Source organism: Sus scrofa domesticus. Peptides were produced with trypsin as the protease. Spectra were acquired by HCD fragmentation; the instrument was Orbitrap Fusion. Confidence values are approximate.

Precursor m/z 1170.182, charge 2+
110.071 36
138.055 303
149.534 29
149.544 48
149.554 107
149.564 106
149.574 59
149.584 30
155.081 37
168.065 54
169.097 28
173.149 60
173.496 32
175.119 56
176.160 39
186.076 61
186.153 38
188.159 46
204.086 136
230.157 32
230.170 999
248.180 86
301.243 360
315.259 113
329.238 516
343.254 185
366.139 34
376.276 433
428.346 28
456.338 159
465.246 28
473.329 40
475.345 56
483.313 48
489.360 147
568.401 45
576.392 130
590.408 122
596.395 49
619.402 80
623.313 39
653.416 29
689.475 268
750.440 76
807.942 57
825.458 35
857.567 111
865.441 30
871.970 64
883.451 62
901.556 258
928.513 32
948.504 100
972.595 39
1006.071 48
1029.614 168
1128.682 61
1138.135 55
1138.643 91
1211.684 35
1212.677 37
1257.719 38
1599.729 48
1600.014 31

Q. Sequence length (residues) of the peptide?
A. 20 residues in total.

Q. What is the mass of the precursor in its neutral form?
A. 2338.349 Da = 2 × (m/z − 1.00728).

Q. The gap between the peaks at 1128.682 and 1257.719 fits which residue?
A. For a gap of 129.037, the match is glutamate (E), with residue mass 129.043.

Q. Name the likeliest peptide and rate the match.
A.
#1 (tmt)-VPGLGGTGTLEVGAPDVTLK(tmt) (prob. 0.99)

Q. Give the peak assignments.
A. intact tag 230.17, a1 301.24, b1 329.24, y1 376.28, b3 483.31, y2 489.36, a4 568.40, y3 590.41, b4 596.40, b5 653.42, y4 689.48, y6 901.56, y7 972.60, y19^2 1006.07, y8 1029.61, y9 1128.68, b11 1211.68, b11+i 1212.68, y10 1257.72

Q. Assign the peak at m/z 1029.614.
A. The ion observed at m/z 1029.614 is y8. It represents the last 8 residues (GAPDVTLK), charge 1+.

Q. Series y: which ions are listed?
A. y1, y2, y3, y4, y6, y7, y8, y9, y10 and y19.

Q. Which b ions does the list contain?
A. b1, b3, b4, b5 and b11.